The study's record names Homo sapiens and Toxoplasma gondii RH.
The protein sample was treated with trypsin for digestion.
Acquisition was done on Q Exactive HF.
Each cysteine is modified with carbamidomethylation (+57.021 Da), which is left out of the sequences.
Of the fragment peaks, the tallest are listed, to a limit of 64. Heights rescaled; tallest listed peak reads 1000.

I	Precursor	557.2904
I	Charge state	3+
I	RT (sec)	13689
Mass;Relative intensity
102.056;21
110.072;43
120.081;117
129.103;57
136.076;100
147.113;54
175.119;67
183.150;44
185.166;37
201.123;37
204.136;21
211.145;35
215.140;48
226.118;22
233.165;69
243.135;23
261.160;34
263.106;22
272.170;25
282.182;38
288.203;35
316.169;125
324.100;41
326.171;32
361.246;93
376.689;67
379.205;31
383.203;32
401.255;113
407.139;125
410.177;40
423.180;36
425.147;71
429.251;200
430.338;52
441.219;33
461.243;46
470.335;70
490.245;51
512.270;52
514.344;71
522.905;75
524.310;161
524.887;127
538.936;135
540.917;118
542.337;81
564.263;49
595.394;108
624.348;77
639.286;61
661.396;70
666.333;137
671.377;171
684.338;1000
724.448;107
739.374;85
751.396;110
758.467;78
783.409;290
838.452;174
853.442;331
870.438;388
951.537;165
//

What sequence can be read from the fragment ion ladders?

Precursor record: m/z 557.2904 | charge 3+ | neutral mass 1668.849 Da.

y series | from C-terminus | start H2O + H+ (19.018):
y1 147.113: +128.095 = K
y3 361.246: +214.133 = possibly L/I + T (order not shown)
y4 524.310: +163.064 = Y
y5 684.338: +160.028 = C(+57.02)
y6 783.409: +99.071 = V
y7 870.438: +87.029 = S
MH+ exceeds the last y ion by 799.42, corresponding to a gap (residues unknown)

b-ion series, N-terminus onward, starting at 1.007 (a proton):
b2 211.145: +210.138 = possibly L/I + P (order not shown)
b3 282.182: +71.037 = A
b4 429.251: +147.069 = F
b5 542.337: +113.086 = L/I
b6 671.377: +129.040 = E

Joining the ladders at b 671.377 and y 870.438: 129.05 = E

Partial sequence: [gap 210.138]AFLEESVCY[gap 214.133]K. Mass does not tell L from I, so L stands for either.

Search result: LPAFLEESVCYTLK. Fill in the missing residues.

LP weighs 210.137, for the gap of 210.138.
TL weighs 214.132, for the gap of 214.133.
Calculated mass 1668.843 Da; observed 1668.849 Da.

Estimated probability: 99%
Peak assignments:
102.056 Imm-E
120.081 Imm-F
129.103 y1-H2O
136.076 Imm-Y
147.113 y1
183.150 a2
211.145 b2
215.140 TL internal
233.165 FL-CO internal
243.135 LE internal
261.160 FL internal
282.182 b3
316.169 PAF internal
324.100 CY internal
361.246 y3
383.203 y6-H2O^2
401.255 a4
407.139 CYT-H2O internal
425.147 CYT internal
429.251 b4
461.243 AFLE internal
514.344 a5
524.310 y4
542.337 b5
666.333 y5-H2O
671.377 b6
684.338 y5
783.409 y6
870.438 y7